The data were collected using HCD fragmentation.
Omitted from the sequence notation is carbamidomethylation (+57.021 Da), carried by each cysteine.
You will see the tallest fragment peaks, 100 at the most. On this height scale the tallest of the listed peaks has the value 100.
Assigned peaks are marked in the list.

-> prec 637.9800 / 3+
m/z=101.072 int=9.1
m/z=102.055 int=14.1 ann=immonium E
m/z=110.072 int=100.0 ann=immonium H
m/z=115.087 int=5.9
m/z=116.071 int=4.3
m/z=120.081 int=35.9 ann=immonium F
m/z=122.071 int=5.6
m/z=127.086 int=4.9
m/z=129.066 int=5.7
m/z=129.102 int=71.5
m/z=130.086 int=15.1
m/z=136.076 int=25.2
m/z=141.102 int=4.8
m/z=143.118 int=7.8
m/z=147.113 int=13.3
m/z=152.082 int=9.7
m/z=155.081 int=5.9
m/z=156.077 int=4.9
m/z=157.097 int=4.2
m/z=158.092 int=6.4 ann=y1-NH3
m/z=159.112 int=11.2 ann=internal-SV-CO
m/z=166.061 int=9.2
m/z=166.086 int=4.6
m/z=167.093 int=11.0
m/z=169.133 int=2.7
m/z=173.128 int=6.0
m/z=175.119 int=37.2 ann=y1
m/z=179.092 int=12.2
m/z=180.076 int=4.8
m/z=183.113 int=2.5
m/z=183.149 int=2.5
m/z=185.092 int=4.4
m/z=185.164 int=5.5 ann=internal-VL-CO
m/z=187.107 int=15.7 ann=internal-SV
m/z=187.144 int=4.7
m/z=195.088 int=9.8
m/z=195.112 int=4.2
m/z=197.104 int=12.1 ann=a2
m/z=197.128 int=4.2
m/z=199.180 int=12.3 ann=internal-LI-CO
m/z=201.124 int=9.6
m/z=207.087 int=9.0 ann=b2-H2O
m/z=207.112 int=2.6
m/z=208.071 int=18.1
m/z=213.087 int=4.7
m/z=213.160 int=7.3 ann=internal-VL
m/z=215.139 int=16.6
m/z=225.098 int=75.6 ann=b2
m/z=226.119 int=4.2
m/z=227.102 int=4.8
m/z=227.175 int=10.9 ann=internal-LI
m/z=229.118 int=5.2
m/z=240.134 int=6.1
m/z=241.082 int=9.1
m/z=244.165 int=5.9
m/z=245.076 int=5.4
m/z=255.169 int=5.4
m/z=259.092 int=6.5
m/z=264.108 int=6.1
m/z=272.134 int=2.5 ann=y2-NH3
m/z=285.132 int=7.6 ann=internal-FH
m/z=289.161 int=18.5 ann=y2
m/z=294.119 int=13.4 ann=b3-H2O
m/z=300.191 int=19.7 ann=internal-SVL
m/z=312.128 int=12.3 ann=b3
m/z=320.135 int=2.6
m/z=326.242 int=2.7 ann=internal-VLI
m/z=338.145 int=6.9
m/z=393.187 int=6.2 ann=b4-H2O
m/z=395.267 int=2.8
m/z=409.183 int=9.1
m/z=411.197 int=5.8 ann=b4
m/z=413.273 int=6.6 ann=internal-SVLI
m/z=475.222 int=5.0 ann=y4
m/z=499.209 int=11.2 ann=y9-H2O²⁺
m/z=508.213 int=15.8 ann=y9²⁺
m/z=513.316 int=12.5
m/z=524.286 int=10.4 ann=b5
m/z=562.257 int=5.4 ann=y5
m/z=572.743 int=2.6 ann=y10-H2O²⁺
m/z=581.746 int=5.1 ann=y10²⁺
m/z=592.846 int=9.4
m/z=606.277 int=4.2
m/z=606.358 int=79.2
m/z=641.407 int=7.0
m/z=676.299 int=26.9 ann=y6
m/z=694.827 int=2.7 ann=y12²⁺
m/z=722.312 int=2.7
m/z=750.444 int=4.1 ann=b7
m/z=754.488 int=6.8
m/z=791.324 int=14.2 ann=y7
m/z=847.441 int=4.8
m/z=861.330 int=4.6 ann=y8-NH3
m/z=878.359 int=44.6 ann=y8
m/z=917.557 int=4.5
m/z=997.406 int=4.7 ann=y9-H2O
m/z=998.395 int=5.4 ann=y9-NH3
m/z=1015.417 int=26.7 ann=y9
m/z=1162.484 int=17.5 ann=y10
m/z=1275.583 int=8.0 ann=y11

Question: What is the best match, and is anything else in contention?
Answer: SHSVLILFHSDNSGENR (secure)

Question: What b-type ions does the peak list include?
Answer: b2, b3, b4, b5 and b7.

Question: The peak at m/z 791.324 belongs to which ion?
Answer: m/z 791.324 represents y7, namely the last 7 residues (DNSGENR), charge 1+.

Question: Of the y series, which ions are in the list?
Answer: y1, y2, y4, y5, y6, y7, y8, y9, y10, y11 and y12.

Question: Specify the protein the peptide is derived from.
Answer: Mannan-binding lectin serine protease 1 (MASP1, P48740), residues 272 to 288.